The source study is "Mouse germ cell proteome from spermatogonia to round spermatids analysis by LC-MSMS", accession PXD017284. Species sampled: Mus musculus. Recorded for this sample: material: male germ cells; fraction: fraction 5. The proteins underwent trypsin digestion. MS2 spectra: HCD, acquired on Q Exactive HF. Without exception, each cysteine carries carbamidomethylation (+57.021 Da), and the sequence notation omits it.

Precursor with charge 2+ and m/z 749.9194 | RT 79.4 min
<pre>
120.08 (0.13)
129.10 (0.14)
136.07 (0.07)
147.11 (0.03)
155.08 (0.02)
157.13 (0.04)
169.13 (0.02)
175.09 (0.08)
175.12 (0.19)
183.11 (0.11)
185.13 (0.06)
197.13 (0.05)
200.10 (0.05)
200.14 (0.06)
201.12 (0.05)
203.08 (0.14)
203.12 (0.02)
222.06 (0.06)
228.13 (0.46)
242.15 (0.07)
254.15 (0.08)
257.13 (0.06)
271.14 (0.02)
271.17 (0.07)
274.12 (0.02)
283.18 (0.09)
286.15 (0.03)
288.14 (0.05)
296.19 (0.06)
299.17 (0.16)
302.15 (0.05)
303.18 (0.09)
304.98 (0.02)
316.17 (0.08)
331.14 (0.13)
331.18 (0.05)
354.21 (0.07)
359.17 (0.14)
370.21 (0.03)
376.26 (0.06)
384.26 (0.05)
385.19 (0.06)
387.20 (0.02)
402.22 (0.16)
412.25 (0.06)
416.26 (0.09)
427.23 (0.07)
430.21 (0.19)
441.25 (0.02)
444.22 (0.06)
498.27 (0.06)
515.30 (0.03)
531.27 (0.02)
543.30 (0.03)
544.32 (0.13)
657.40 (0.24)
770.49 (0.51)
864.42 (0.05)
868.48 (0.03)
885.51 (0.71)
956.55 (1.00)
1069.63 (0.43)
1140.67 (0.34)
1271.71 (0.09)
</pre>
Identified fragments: 175.12 [y1], 303.18 [y2], 416.26 [y3], 544.32 [y4], 657.40 [y5], 770.49 [y6], 885.51 [y7], 956.55 [y8], 1069.63 [y9], 1140.67 [y10], 1271.71 [y11], 228.13 [b3], 359.17 [b4], 430.21 [b5], 543.30 [b6], 286.15 [y2-NH3], 868.48 [y7-NH3], 200.14 [a3], 331.18 [a4], 402.22 [a5], 515.30 [a6], 157.13 [int. AL-CO], 175.09 [int. MA-CO], 185.13 [int. AL], 203.08 [int. MA], 242.15 [int. LQ], 288.14 [int. GVM], 302.15 [int. VMA], 316.17 [int. MAL], 370.21 [int. QIQ], 387.20 [int. MALA]
Top hit: AGVMALAN(+0.98)LLQIQR
Posterior probability: 99%
Formula: C65H115N19O19S
Theoretical neutral mass: 1497.8337 Da
Precursor error: -6.3 ppm
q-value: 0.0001
Species: Mus musculus